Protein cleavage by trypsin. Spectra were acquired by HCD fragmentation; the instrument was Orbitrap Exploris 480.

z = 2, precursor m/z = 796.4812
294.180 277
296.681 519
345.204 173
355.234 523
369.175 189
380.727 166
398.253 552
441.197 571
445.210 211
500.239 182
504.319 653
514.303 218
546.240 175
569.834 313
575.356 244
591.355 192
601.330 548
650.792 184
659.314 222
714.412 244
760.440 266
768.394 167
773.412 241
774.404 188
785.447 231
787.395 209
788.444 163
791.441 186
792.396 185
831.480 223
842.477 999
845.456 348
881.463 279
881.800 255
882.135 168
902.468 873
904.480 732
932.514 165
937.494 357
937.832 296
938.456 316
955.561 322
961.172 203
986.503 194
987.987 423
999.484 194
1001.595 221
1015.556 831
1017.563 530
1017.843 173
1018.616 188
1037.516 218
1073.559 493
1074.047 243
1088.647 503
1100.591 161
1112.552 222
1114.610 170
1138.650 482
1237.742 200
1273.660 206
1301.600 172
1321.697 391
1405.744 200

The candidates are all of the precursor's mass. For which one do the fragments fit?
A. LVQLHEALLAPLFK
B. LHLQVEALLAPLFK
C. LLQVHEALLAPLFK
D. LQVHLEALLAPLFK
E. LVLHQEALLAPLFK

C, peptide LLQVHEALLAPLFK. How many b and y ions does each candidate match? 9 for A, 7 for B, 11 for C, 7 for D and 7 for E.

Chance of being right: 99%
Fragment ions: 294.180 [y2], 504.319 [y4], 575.356 [y5], 1001.595 [y9], 1138.650 [y10], 569.834 [y10^2+], 1237.742 [y11], 355.234 [b3], 591.355 [b5], 791.441 [b7], 1088.647 [b10]
Further peaks fit a co-eluting peptide: M[+15.9949]AQAQLQGADAESLLGALSPLER (3+), giving 601.330 [y5], 659.314 [b6], 714.412 [y6], 785.447 [y7], 842.477 [y8], 955.561 [y9]